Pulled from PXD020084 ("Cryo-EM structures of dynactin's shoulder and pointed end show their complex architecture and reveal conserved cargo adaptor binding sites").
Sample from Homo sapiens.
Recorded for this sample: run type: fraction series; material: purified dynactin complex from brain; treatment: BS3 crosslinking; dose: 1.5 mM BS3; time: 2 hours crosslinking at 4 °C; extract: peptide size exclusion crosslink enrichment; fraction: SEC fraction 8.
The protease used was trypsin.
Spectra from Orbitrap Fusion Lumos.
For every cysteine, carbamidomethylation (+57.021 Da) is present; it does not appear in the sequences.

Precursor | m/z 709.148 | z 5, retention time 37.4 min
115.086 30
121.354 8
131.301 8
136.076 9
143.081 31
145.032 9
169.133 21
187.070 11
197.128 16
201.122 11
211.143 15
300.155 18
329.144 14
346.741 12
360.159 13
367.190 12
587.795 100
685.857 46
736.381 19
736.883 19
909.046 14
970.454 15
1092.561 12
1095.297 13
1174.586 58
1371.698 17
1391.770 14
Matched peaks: 115.086 (a2); 136.076 (immonium Y); 143.081 (b2); 169.133 (internal PV-CO); 187.070 (internal AD); 197.128 (internal PV); 211.143 (internal PL); 300.155 (internal ADL); 329.144 (b4); 360.159 (internal DLM); 587.795 (y10++); 685.857 (y12++); 736.381 (y13++); 736.883 (y13++ iso1); 1174.586 (y10)
Possible identities:
1. AAADLMAYCEAHAKEDPLLTPVPASENPFREK: 60%
Neutral mass: 3540.704 Da